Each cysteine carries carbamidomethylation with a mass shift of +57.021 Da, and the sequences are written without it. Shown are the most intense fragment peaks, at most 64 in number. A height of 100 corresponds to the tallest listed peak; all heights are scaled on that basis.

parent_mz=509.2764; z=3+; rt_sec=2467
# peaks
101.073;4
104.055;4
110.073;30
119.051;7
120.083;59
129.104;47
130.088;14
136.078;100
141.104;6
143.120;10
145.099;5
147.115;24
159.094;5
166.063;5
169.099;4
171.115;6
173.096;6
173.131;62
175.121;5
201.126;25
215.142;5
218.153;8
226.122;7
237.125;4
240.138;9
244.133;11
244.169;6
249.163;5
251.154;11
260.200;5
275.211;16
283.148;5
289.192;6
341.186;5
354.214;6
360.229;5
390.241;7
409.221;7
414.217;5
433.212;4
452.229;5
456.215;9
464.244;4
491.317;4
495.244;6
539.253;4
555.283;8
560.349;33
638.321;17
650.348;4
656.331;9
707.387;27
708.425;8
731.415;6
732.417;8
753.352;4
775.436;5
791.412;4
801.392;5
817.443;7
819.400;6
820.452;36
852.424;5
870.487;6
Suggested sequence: (pyro)-QKTDVTYFGIDKK
Confidence: 99%
Modified residues: cyclisation to pyroglutamate on the N-terminus
Chemical formula: C70H108N16O22
Precursor mass error: +16.3 ppm
Matched intensity: 63%
Cleavages seen: 10 of 12
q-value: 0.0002
Protein match: Putative hemin transport system permease protein HrtB (BTBSAS_10223, A0A1D2KZ04)
Protein's organism: Brochothrix thermosphacta
Neutral mass: 1524.807 Da
Order not fixed by the main ion series: Q1-K2, G9-I10
Ions assigned: 147.115 y1 | 275.211 y2 | 390.241 y3 | 560.349 y5 | 354.214 y6 2+ | 870.487 y7 | 240.138 b2 | 341.186 b3 | 456.215 b4 | 555.283 b5 | 656.331 b6 | 819.400 b7 | 129.104 y1-H2O | 130.088 y1-NH3 | 638.321 b6-H2O | 801.392 b7-H2O | 143.120 GI-CO internal | 171.115 GI internal | 173.131 VT-CO internal | 201.126 VT internal | 244.133 DK internal | 433.212 FGID internal | 101.073 Imm-Q | 120.083 Imm-F | 136.078 Imm-Y
Further peaks fit a co-eluting peptide: YIHTSQSILHVDDYAAAK (4+, m/z 508.77): 218.153 y2 | 289.192 y3 | 360.229 y4 | 414.217 b3 | 753.352 y7 | 852.424 y8

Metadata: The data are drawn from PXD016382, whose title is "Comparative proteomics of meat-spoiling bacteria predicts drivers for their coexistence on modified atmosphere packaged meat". Recorded for this sample: material: bacterial cells; medium: meat simulation medium; time: exponential growth phase. Proteolysis: trypsin. Mass spectrometer Q Exactive HF-X, fragmentation HCD.